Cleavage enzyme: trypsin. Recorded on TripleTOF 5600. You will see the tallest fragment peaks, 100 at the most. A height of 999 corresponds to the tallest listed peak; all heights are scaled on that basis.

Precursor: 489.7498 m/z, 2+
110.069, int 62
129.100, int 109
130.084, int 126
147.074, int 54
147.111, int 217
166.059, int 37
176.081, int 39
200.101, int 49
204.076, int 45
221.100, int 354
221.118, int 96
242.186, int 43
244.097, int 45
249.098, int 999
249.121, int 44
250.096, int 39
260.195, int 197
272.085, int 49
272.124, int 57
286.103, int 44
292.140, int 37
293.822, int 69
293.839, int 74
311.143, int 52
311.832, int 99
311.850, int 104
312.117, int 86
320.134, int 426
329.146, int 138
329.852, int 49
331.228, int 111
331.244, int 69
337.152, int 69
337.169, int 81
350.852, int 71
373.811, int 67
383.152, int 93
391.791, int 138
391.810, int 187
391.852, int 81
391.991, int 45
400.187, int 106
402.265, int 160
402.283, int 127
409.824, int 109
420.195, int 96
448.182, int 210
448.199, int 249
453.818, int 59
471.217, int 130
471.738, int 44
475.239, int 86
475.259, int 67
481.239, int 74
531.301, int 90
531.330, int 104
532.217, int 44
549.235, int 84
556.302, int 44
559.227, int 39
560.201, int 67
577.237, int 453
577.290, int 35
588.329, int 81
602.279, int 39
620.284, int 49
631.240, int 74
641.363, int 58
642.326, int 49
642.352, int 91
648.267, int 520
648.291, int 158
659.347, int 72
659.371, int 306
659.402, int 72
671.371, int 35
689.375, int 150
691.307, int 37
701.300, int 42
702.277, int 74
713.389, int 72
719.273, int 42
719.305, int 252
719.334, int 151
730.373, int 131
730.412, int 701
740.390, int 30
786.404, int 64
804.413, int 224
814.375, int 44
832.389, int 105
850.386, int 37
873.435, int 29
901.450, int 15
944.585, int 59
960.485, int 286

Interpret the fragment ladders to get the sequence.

Precursor m/z = 489.7498, charge = 2+, neutral mass = 977.485 Da.

With water plus a proton (19.018) as the starting point, the y ladder from the C-terminus reads:
y1 147.111: +128.093 = K
y2 260.195: +113.084 = L/I
y3 331.228: +71.033 = A
y4 402.265: +71.037 = A
y5 531.301: +129.036 = E
y6 659.371: +128.070 = Q
y7 730.412: +71.041 = A
From the final y ion to the whole peptide (MH+): 248.08 = a gap that fits M(+15.99) + T (order open)

Here is the b series, read from the N-terminus and starting from a proton (1.007):
b2 249.098: +248.091 = a gap that fits M(+15.99) + T (order open)
b3 320.134: +71.036 = A
b4 448.199: +128.065 = Q
b5 577.237: +129.038 = E
b6 648.267: +71.030 = A
b7 719.305: +71.038 = A
b8 832.389: +113.084 = L/I
MH+ minus water minus the last b ion: 128.09 = K

The steps fix (248.091 Da)AQEAALK, where a mass stands for residues that they leave open. I and L are not distinguished.

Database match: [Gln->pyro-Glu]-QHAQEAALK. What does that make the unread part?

248.091: [Gln->pyro-Glu]-QH, 248.091 by calculation
Total: 977.493 Da calculated, 977.485 Da from the precursor.

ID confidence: strong
Fragment assignments:
mz,ion
110.069,immonium H
129.100,y1-H2O
130.084,y1-NH3
147.111,y1
200.101,AQ internal
221.100,a2
242.186,y2-H2O
249.098,b2
260.195,y2
272.124,EAA internal
292.140,a3
320.134,b3
329.146,AQE internal
331.228,y3
402.265,y4
420.195,a4
448.199,b4
481.239,p-NH3^2+
531.301,y5
549.235,a5
559.227,b5-H2O
560.201,b5-NH3
577.237,b5
631.240,b6-NH3
641.363,y6-H2O
642.352,y6-NH3
648.267,b6
659.371,y6
691.307,a7
701.300,b7-H2O
702.277,b7-NH3
713.389,y7-NH3
719.305,b7
730.412,y7
814.375,b8-H2O
832.389,b8